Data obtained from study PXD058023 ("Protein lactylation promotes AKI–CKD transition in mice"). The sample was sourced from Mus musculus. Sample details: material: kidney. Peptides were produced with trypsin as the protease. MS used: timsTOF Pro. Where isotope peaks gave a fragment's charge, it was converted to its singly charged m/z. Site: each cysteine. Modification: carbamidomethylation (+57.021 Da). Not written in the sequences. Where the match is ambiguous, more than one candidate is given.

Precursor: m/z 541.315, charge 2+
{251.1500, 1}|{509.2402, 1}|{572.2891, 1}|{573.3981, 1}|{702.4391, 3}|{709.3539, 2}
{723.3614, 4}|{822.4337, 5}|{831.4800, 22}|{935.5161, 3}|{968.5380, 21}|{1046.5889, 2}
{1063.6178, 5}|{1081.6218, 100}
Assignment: LHEEK[+86.0368]VIK
Match probability: 90%
Other candidates: none in contention
Mods: hydroxyisobutyrylation on K5
Calculated monoisotopic mass: 1080.6179 Da
Share of listed intensity explained: 94%
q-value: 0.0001
Observed mass: 1080.615 Da
Order not fixed by the main ion series: none
Assignments: 251.1500 (b(2)), 572.2891 (internal EEK[+86.0368]V), 573.3981 (y(4)), 702.4391 (y(5)), 723.3614 (b(5)), 822.4337 (b(6)), 831.4800 (y(6)), 935.5161 (b(7)), 968.5380 (y(7)), 1081.6218 (p)